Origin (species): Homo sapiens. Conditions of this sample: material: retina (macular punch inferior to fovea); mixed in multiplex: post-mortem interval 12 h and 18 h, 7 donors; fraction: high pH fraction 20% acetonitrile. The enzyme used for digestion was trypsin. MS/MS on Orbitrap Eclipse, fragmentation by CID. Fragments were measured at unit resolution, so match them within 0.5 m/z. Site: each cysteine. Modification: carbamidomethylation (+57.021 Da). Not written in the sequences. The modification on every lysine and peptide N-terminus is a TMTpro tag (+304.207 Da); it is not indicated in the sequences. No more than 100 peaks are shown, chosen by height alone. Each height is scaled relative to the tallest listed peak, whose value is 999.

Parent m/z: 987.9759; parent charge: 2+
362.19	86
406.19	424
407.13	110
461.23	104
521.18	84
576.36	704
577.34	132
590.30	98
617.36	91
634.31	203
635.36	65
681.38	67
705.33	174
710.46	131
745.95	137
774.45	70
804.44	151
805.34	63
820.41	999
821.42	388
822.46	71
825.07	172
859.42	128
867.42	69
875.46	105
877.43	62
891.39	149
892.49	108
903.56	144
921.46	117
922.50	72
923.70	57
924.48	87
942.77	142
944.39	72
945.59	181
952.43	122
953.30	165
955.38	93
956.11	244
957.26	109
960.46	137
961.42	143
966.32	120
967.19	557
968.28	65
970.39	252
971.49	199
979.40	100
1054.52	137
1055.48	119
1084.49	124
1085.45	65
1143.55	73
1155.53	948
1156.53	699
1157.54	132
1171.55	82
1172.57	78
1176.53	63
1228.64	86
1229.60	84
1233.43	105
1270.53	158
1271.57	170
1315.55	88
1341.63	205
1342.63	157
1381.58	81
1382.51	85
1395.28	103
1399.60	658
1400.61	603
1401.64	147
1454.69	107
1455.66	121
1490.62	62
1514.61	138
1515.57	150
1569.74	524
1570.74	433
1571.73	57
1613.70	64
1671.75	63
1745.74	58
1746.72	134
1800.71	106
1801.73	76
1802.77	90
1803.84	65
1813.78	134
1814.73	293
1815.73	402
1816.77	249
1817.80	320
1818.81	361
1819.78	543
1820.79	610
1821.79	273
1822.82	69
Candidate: GVN[Deamidated]EDTYSGILDCAR
Probability correct: 99%
Elemental formula: C76[13C]7H132N20[15N]2O31S | Matched intensity: 53% | Backbone bonds with an ion: 13 of 14 | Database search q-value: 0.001 | Source protein: Mitochondrial glutamate carrier 1 (SLC25A22, Q9H936) | Protein positions: 259-273 | Precursor neutral mass: 1973.937 Da
Annotated peaks:
ion	m/z
b1	362.19
y3	406.19
y3 isotope	407.13
b2	461.23
y4	521.18
b3	576.36
b3 isotope	577.34
y5-NH3	617.36
y5	634.31
y5 isotope	635.36
b4	705.33
y7	804.44
y7 isotope	805.34
b5	820.41
b5 isotope	821.42
y8	891.39
y8 isotope	892.49
b6	921.46
b6 isotope	922.50
y9	1054.52
b7	1084.49
b7 isotope	1085.45
a8	1143.55
y10	1155.53
y10 isotope	1156.53
b8	1171.55
b9	1228.64
b9 isotope	1229.60
y11	1270.53
b10	1341.63
b10 isotope	1342.63
y12-H2O	1381.58
y12	1399.60
y12 isotope	1400.61
b11	1454.69
b11 isotope	1455.66
y13	1514.61
y13 isotope	1515.57
b12	1569.74
b12 isotope	1570.74
y14	1613.70
b14	1800.71
b14 isotope	1801.73